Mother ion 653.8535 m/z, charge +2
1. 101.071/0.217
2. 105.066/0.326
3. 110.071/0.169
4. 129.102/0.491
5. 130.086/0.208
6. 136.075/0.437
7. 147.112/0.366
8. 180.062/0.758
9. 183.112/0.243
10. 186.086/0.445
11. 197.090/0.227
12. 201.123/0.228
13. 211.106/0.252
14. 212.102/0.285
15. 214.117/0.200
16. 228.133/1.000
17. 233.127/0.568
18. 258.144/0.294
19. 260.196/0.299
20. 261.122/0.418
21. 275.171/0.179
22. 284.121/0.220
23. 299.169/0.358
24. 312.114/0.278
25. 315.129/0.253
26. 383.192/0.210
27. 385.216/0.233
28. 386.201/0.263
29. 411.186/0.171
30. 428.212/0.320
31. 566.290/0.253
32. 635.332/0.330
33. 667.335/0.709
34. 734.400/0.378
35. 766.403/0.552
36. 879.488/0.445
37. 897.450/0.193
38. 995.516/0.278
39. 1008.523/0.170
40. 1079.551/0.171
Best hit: INAELVTYQQK (prob. 99%)
Mods: none; Formula: C58H95N15O19; Calculated mass: 1305.6929 Da; Intensity explained: 60%; Bond coverage: 8 of 10; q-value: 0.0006
Explained peaks:
147.112,y1 +K
275.171,y2 +Q
566.290,y4 +YQ
667.335,y5 +T
766.403,y6 +V
879.488,y7 +L
1008.523,y8 +E
228.133,b2 +IN
299.169,b3 +A
428.212,b4 +E
129.102,y1-H2O
130.086,y1-NH3
258.144,y2-NH3
385.216,y3-H2O
386.201,y3-NH3
211.106,b2-NH3
411.186,b4-NH3
183.112,VT-H2O internal
186.086,NA internal
201.123,VT internal
315.129,NAE internal
101.071,Imm-Q
136.075,Imm-Y

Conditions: The origin of the sample is Saccharomycopsis capsularis. Conditions of this sample: strain: NRRL Y-17639; genotype: tRNA-Leu(CAG) deletion; material: cells; medium: YPD agar; time: 3 days vegetative growth. Protease for the digest: trypsin. Instrument | Q Exactive. Peaks come from MaxQuant's processed lists, in which most multiply charged fragments are given as 1+.